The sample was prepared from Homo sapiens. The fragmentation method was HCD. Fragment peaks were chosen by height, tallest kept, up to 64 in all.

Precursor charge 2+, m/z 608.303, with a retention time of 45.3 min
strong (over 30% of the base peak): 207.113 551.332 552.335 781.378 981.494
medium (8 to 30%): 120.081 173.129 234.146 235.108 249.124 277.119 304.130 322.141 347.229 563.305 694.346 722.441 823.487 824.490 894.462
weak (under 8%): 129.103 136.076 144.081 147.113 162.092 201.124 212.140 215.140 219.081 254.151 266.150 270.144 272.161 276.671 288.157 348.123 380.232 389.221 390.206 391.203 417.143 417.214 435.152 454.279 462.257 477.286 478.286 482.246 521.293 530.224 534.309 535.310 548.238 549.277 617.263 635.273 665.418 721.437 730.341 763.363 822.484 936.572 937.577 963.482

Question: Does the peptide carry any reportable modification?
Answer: No.

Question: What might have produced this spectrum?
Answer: SFSLSMTDLSK
Probability correct: 0.99

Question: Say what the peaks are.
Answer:
120.081  imm F
129.103  y1-H2O
147.113  y1
173.129  int SL-CO
201.124  int SL
207.113  a2
219.081  int SM
234.146  y2
235.108  b2
270.144  int SLS-H2O
288.157  int SLS
304.130  b3-H2O
322.141  b3
347.229  y3
348.123  int MTD
417.214  b4-H2O
435.152  int SMTD
462.257  y4
482.246  y9-H2O++
563.305  y5
694.346  y6
763.363  y7-H2O
781.378  y7
894.462  y8
963.482  y9-H2O
981.494  y9

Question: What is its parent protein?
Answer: Kinesin-like protein KIF16B (KIF16B, Q96L93), residues 571 to 581.

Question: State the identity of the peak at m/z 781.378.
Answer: The signal at m/z 781.378 corresponds to y7, namely the last 7 residues (SMTDLSK), charge 1+.